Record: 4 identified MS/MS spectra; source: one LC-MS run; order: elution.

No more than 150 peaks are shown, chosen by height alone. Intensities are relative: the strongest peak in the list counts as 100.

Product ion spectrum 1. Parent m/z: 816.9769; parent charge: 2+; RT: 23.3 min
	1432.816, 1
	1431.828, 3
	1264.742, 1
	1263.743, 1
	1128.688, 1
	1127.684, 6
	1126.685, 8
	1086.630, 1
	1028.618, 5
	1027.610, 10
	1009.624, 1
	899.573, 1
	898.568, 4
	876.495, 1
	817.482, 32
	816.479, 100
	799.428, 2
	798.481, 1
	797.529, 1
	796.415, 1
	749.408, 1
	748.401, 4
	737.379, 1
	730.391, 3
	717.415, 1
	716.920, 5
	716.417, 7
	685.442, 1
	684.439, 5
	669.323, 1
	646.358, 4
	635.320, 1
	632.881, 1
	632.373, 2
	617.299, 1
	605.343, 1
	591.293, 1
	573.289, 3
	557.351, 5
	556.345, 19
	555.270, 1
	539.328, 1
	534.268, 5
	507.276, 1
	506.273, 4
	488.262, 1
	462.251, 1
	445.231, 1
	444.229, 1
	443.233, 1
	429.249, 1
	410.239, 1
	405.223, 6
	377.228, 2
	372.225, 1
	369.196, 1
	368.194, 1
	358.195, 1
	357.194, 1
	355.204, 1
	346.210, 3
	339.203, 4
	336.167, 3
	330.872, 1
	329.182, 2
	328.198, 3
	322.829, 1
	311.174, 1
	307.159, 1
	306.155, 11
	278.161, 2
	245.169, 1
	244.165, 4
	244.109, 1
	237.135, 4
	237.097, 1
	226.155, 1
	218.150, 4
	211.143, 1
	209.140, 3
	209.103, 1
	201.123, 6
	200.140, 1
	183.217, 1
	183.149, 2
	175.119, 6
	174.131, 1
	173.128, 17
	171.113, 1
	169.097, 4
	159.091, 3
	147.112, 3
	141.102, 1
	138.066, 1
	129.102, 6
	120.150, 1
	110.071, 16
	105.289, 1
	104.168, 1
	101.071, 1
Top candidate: TVPAHVETLKPLQAK via the M+1 peak
How sure: 0.99
Elemental formula: C74H126N20O21 | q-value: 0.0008 | From protein: EF-hand domain-containing protein (PCOR1329_LOCUS46359, A0ABN9U967) | Position in protein: 141-155 | Stretches of unproven order: T1-V2, P3-A4, P11-L12
Fragment matches: 816.479 prec^2; 556.345 y5; 173.128 a2; 110.071 imm H; 306.155 int PAH; 1027.610 y9; 1126.685 y10; 716.417 y13^2; 405.223 int VPAH; 129.102 y1-H2O; 201.123 b2; 1127.684 y10 iso1; 716.920 y13^2 iso1; 557.351 y5 iso1; 1028.618 y9 iso1; 684.439 y6; 534.268 int PAHVE; 169.097 int PA; 218.150 y2; 237.135 int HV; 506.273 b5; 898.568 y8; 339.203 int PLQ; 147.112 y1; 1431.828 y13; 328.198 y3-H2O; 346.210 y3; 209.140 int HV-CO; 183.149 int PL-CO; 632.373 y11^2; 329.182 y3-NH3; 1263.743 y11; 797.529 y7; 605.343 b6; 410.239 int PLQA; 200.140 y2-H2O; 226.155 int KP; 1128.688 y10 iso2; 488.262 b5-H2O; 101.071 imm Q; 717.415 y13^2 iso2; 685.442 y6 iso1; 899.573 y8 iso1; 1264.742 y11 iso1; 209.103 int AH; 307.159 int PAH iso1; 211.143 int PL; 141.102 int PA-CO; 507.276 b5 iso1; 174.131 a2 iso1

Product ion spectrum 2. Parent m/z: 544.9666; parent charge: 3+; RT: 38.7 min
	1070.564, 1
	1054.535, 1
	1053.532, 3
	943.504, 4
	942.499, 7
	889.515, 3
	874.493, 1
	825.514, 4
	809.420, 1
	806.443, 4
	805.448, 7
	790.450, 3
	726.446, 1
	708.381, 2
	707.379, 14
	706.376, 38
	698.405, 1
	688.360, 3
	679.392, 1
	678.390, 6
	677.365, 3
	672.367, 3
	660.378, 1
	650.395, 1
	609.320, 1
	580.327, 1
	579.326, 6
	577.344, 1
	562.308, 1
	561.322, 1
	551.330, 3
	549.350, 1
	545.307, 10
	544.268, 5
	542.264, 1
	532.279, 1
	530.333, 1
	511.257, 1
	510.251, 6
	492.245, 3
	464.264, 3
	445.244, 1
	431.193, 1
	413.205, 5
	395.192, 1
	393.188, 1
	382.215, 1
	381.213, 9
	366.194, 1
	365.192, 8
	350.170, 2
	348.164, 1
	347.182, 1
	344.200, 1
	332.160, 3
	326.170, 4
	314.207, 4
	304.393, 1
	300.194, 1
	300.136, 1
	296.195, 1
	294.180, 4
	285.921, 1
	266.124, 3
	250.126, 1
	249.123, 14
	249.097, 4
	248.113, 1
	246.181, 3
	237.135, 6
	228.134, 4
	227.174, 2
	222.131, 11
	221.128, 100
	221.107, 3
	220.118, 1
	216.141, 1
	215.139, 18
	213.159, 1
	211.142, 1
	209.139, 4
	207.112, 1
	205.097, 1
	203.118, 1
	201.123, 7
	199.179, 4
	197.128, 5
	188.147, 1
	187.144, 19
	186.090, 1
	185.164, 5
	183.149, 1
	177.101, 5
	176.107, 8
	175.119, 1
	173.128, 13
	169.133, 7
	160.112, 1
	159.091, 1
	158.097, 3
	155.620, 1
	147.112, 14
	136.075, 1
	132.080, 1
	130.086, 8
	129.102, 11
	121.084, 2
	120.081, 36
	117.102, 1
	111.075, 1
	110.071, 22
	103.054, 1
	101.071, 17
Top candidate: TFTLVQHVPVESFK via the M+1 peak
How sure: 0.99
Elemental formula: C77H118N18O21 | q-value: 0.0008 | Stretches of unproven order: T1-F2, L4-V5
Fragment matches: 221.128 a2; 706.376 y6; 120.081 imm F; 110.071 imm H; 187.144 int TL-CO; 215.139 int TL; 101.071 imm Q; 249.123 b2; 147.112 y1; 707.379 y6 iso1; 129.102 y1-H2O; 222.131 a2 iso1; 381.213 y3; 365.192 int VQH; 130.086 y1-NH3; 169.133 int VP-CO; 805.448 y7; 942.499 y8; 510.251 y4; 237.135 int HV; 197.128 int VP; 413.205 int PVES; 185.164 int LV-CO; 294.180 y2; 326.170 int PVE; 209.139 int HV-CO; 943.504 y8 iso1; 228.134 int VQ; 314.207 int TLV; 492.245 y4-H2O; 1053.532 y9-NH3; 266.124 int QH; 464.264 int VQHV; 332.160 b3-H2O; 672.367 b6-H2O; 688.360 y6-H2O; 708.381 y6 iso2; 121.084 imm F iso1; 350.170 b3; 382.215 y3 iso1; 216.141 int TL iso1; 188.147 int TL-CO iso1; 609.320 y5; 1070.564 y9; 296.195 int VPV; 366.194 int VQH iso1; 250.126 b2 iso1; 213.159 int LV; 445.244 b4-H2O; 1054.535 y9-NH3 iso1; 511.257 y4 iso1; 809.420 b7-H2O; 111.075 imm H iso1

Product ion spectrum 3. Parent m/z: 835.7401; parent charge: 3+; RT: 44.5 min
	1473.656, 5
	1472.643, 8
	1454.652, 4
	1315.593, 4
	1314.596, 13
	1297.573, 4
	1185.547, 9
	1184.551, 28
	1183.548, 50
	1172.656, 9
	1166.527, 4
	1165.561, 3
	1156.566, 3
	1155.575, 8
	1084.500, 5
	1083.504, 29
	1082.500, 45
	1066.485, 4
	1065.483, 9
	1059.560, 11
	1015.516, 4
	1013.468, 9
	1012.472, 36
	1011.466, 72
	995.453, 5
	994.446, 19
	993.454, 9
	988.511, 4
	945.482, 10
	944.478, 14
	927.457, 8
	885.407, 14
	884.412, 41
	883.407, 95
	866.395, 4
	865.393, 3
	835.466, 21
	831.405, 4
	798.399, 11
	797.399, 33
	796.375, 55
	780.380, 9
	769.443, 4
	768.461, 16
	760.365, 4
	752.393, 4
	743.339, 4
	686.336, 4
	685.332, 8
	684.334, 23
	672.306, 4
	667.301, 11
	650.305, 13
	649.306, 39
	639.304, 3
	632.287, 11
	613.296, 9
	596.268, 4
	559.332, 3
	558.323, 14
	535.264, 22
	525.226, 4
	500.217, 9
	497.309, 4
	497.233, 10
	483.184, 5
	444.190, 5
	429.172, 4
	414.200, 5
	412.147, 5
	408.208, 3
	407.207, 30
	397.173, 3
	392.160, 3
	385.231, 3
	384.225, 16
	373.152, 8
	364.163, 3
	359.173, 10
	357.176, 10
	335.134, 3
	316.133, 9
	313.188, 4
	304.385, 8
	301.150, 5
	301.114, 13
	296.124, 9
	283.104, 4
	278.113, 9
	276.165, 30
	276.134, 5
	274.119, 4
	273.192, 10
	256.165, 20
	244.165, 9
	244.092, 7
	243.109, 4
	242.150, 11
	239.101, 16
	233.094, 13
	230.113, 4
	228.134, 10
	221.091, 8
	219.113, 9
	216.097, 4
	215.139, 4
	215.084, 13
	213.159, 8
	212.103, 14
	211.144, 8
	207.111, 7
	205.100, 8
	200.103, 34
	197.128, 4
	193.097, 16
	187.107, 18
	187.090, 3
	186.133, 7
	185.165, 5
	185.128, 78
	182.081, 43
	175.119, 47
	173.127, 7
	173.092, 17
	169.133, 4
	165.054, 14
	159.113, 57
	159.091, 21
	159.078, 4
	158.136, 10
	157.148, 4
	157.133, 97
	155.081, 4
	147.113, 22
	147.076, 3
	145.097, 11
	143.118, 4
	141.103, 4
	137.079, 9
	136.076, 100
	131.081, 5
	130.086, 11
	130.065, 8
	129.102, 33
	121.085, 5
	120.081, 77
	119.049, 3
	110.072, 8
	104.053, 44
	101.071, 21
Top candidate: AIAQGNELFAGTM(ox)TAQSFNQMTR via the M+2 peak
How sure: 0.90
Elemental formula: C105H167N31O36S2 | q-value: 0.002 | From protein: Ubiquitin-like domain-containing protein (PCOR1329_LOCUS1425, A0ABN9PCL8) | Position in protein: 224-246 | Stretches of unproven order: A1-I2, G5-E7, L8-F9, G11-M13
Fragment matches: 157.133 a2; 883.407 y7; 185.128 b2; 120.081 imm F; 1011.466 y8; 796.375 y6; 1183.548 y10; 175.119 y1; 1082.500 y9; 104.053 imm M; 884.412 y7 iso1; 649.306 y5; 1012.472 y8 iso1; 200.103 int AQ; 407.207 y3; 276.165 y2; 1083.504 y9 iso1; 1184.551 y10 iso1; 684.334 b7; 535.264 y4; 101.071 imm Q; 256.165 b3; 994.446 y8-NH3; 173.092 int TA; 384.225 b4; 212.103 int AGT-H2O; 944.478 b9; 233.094 int MT; 650.305 y5 iso1; 215.084 int MT-H2O; 301.114 int GNE; 667.301 b7-NH3; 145.097 int TA-CO; 632.287 y5-NH3; 497.233 y8-H2O^2; 357.176 int NEL; 945.482 b9 iso1; 158.136 a2 iso1; 993.454 y8-H2O; 1013.468 y8 iso2; 1065.483 y9-NH3; 780.380 b8-NH3; 219.113 int FA; 1185.547 y10 iso2; 685.332 b7 iso1; 205.100 int MT-CO; 1155.575 b12-H2O; 927.457 b9-NH3; 244.092 int NE; 186.133 b2 iso1; 276.134 int FAG; 121.085 imm F iso1; 995.453 y8-NH3 iso1; 131.081 int GT-CO; 414.200 int GNEL; 1084.500 y9 iso2; 301.150 int TAQ; 243.109 int NQ; 1015.516 b10; 1166.527 y10-NH3; 155.081 int TA-H2O; 216.097 int QS; 429.172 int QGNE; 1066.485 y9-NH3 iso1; 159.078 int GT; 283.104 int GNE-H2O; 866.395 y7-H2O iso1; 313.188 int IAQ; 686.336 b7 iso2; 230.113 int AGT; 408.208 y3 iso1; 385.231 b4 iso1; 865.393 y7-H2O

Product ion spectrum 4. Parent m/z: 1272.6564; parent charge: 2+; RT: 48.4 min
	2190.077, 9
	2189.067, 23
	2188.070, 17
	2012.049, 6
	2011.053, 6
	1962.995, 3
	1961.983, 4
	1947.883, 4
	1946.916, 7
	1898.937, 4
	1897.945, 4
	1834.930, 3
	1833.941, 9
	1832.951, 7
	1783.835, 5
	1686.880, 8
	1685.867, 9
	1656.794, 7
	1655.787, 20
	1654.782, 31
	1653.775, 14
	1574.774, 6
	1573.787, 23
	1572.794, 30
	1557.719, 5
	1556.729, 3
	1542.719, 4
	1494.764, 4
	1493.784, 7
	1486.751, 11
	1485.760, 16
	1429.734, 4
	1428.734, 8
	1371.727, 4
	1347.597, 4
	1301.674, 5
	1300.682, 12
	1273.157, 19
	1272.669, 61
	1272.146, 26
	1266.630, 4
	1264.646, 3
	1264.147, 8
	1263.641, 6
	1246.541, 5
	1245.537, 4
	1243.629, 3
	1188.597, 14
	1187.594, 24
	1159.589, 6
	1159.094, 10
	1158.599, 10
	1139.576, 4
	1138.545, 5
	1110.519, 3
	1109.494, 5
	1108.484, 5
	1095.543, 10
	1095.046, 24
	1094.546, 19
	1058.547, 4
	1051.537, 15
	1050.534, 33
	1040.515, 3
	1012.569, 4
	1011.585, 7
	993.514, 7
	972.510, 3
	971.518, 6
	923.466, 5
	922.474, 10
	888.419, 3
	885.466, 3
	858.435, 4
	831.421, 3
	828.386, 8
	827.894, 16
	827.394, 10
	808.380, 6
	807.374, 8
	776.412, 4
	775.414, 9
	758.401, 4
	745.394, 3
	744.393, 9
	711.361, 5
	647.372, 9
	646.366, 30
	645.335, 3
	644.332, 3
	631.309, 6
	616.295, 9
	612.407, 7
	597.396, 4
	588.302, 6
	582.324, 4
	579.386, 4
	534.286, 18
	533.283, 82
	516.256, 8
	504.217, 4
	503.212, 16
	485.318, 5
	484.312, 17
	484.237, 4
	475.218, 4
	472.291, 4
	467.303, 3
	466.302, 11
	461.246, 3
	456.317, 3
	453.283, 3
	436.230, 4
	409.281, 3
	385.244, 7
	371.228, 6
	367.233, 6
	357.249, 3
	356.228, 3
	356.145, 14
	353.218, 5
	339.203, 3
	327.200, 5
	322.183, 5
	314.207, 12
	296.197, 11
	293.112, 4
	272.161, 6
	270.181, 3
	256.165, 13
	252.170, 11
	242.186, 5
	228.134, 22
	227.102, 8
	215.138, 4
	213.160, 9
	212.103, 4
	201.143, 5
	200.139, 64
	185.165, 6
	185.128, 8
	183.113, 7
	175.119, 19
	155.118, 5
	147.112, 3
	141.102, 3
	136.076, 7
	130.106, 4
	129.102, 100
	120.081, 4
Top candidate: NIKPEEFISGGALHGAFEIPNFR via the M+1 peak
How sure: 0.99
Elemental formula: C117H175N31O33 | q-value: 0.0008 | From protein: Uncharacterized protein (PCOR1329_LOCUS11967, A0ABN9QKM5) | Position in protein: 19-41 | Stretches of unproven order: N1-I2
Fragment matches: 533.283 y4; 200.139 a2; 1050.534 y9; 1572.794 y15; 646.366 y5; 1187.594 y10; 1095.046 y20^2 iso1; 1573.787 y15 iso1; 2189.067 y20 iso1; 228.134 b2; 175.119 y1; 1094.546 y20^2; 534.286 y4 iso1; 2188.070 y20; 503.212 int PEEF; 1485.760 y14; 1051.537 y9 iso1; 356.145 int PEE; 1188.597 y10 iso1; 1300.682 y11; 1486.751 y14 iso1; 1158.599 y21^2; 922.474 y7; 1159.094 y21^2 iso1; 1095.543 y20^2 iso2; 647.372 y5 iso1; 775.414 y6; 1685.867 y16; 616.295 int PEEFI; 1833.941 y17 iso1; 2190.077 y20 iso2; 516.256 y4-NH3; 185.128 int AL; 1686.880 y16 iso1; 227.102 int PE; 1264.147 prec-NH3^2 iso1; 1428.734 y13; 993.514 y8; 1832.951 y17; 1493.784 b14; 1263.641 prec-NH3^2; 2012.049 b19 iso1; 2011.053 b19; 971.518 b8; 1159.589 y21^2 iso2; 1301.674 y11 iso1; 711.361 b6; 242.186 int IK; 201.143 a2 iso1; 322.183 y2; 1961.983 y18; 1898.937 b18 iso1; 776.412 y6 iso1; 1897.945 b18; 1371.727 y12; 858.435 b7; 484.237 int KPEE; 582.324 b5; 1429.734 y13 iso1; 436.230 y3; 212.103 int PN; 504.217 int PEEF iso1; 120.081 imm F; 1058.547 b9; 1834.930 y17 iso2; 1264.646 prec-NH3^2 iso2; 339.203 b3-NH3; 453.283 b4; 1962.995 y18 iso1; 356.228 b3; 1243.629 b12

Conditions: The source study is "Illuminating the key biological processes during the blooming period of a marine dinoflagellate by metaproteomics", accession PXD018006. In terms of species, the sample is from Prorocentrum donghaiense. Protease used: trypsin. MS/MS on Q Exactive HF, fragmentation by HCD.